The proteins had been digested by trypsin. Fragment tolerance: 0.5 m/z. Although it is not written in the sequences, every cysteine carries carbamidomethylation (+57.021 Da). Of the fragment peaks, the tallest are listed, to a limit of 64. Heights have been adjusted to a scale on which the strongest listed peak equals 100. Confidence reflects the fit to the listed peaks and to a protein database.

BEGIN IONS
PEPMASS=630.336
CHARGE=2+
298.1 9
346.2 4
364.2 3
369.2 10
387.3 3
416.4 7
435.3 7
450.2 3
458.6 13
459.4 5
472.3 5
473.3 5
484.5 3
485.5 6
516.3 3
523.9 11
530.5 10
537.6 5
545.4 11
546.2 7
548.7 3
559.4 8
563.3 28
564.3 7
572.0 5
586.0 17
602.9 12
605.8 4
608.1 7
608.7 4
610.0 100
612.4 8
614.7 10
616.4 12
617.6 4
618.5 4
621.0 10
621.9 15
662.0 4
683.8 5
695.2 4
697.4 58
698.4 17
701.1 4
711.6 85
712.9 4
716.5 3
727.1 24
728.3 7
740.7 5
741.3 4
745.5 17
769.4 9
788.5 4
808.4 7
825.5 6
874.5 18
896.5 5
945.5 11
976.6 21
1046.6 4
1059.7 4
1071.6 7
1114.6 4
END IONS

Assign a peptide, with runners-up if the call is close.
ISYAQPKPGEVA (99%)

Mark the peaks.
* 346.2 = b3-H2O
* 364.2 = b3
* 435.3 = b4
* 472.3 = y5
* 530.5 = y10 2+
* 545.4 = b5-H2O
* 563.3 = b5
* 564.3 = b5 iso1
* 586.0 = b11 2+
* 697.4 = y7
* 698.4 = y7 iso1
* 788.5 = b7
* 808.4 = y8-NH3
* 825.5 = y8
* 896.5 = y9
* 1059.7 = y10
* 1071.6 = b10

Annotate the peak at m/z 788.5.
Ion b7 is the peak at m/z 788.5: the first 7 residues (ISYAQPK), charge 1+.

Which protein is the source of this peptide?
RRM domain-containing protein (CHLRE_10g466450v5, A0A2K3DC97), residues 613 to 624.